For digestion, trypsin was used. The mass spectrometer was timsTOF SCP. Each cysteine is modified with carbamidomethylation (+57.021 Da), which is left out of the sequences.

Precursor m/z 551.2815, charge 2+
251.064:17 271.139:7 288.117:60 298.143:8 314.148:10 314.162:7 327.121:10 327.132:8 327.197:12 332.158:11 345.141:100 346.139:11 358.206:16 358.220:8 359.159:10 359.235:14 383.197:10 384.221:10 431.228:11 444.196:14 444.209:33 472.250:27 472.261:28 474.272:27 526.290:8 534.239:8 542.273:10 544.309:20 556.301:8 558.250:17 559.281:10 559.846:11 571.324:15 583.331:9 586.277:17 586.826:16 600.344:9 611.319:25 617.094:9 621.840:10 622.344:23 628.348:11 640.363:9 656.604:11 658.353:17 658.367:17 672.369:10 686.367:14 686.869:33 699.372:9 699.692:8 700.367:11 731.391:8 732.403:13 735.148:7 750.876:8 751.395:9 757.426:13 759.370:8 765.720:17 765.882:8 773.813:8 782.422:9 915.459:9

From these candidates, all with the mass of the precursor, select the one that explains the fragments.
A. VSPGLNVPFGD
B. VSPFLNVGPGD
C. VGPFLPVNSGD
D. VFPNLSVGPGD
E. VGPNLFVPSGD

B
Matched fragment ions of the b and y series: 1 for A, 9 for B, 0 for C, 6 for D and 1 for E.

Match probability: 99%
Ions assigned: 345.141 [y4]; 288.117 [y3]; 444.209 [y5]; 474.272 [internal-FLNV]; 544.309 [b5]; 658.353 [b6]; 558.250 [y6]; 571.324 [internal-PFLNV]; 757.426 [b7]; 431.228 [b4]; 628.348 [internal-PFLNVG]; 332.158 [internal-SPF]; 542.273 [precursor-H2O²⁺]; 314.148 [internal-SPF-H2O]; 384.221 [internal-LNVG]; 915.459 [y9]; 327.132 [y4-H2O]; 271.139 [internal-NVG]